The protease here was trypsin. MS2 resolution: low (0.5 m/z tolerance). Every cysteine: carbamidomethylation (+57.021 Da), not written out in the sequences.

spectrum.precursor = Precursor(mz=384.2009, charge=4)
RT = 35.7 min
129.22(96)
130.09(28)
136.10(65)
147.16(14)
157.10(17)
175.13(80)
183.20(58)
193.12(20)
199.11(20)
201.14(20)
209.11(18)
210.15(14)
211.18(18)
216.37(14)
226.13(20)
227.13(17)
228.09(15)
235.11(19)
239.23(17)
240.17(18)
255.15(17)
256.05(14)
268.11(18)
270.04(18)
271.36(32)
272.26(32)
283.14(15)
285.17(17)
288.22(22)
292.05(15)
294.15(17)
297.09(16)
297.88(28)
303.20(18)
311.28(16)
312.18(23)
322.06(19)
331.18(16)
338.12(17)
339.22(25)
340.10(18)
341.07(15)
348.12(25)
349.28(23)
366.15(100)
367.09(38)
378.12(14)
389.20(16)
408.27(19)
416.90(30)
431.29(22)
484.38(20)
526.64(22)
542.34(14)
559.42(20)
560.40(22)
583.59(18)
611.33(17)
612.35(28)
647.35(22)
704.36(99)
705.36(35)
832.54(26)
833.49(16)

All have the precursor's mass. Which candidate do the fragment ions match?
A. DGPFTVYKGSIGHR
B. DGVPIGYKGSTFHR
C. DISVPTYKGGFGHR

B, peptide DGVPIGYKGSTFHR. Matched b and y ions per candidate: 12 for A, 14 for B and 7 for C.

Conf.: very high
Ions assigned: 175.13 [y1]; 312.18 [y2]; 560.40 [y4]; 647.35 [y5]; 704.36 [y6]; 832.54 [y7]; 416.90 [y7(2+)]; 583.59 [y10(2+)]; 294.15 [y2-18]; 542.34 [y4-18]; 136.10 [imm(Y)]; 705.36 [y6+i]; 833.49 [y7+i]